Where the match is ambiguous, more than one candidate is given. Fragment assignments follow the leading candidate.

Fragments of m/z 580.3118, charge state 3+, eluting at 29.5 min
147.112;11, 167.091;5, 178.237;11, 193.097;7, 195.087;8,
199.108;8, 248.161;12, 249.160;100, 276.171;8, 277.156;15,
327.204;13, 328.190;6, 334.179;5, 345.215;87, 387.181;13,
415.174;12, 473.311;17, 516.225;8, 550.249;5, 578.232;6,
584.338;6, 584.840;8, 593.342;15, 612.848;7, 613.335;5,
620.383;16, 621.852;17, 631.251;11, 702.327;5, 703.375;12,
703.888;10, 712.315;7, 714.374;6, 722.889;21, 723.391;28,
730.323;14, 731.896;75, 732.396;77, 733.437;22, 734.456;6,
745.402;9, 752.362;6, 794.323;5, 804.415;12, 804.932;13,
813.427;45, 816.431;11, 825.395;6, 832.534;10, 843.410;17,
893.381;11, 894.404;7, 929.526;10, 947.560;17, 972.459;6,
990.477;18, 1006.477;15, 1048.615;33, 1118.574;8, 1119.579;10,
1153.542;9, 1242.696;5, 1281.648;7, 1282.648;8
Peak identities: 249.160 a2; 345.215 y3; 732.396 y13++ M+1; 731.896 y13++; 813.427 y14++; 1048.615 y9; 723.391 y13-NH3++; 722.889 y13-H2O++; 473.311 y4; 947.560 y8; 621.852 y11++; 620.383 y5; 277.156 b2; 593.342 y10++; 1006.477 b9; 327.204 y3-H2O; 248.161 y2; 703.375 y12++; 415.174 internal-GYGH; 804.415 y14-H2O++; 147.112 y1; 832.534 y7; 195.087 internal-GH; 276.171 internal-FK; 199.108 internal-PT; 584.840 y10-H2O++ M+1; 612.848 y11-H2O++; 584.338 y10-H2O++; 328.190 y3-NH3; 613.335 y11-NH3++; 334.179 b3; 1242.696 y11
Proposed peptide: LYGYGHTDVLFKPTK
Match probability: 99%
Modified residues: none | Backbone bonds with an ion: 14 of 14 | Observed mass: 1737.914 Da

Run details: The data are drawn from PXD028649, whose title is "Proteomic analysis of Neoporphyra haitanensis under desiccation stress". Sample: Pyropia haitanensis. Sample conditions: material: thalli; treatment: desiccation to 5% relative water content. Proteolytic enzyme: trypsin. Instrument and fragmentation method: Orbitrap Fusion Lumos, HCD.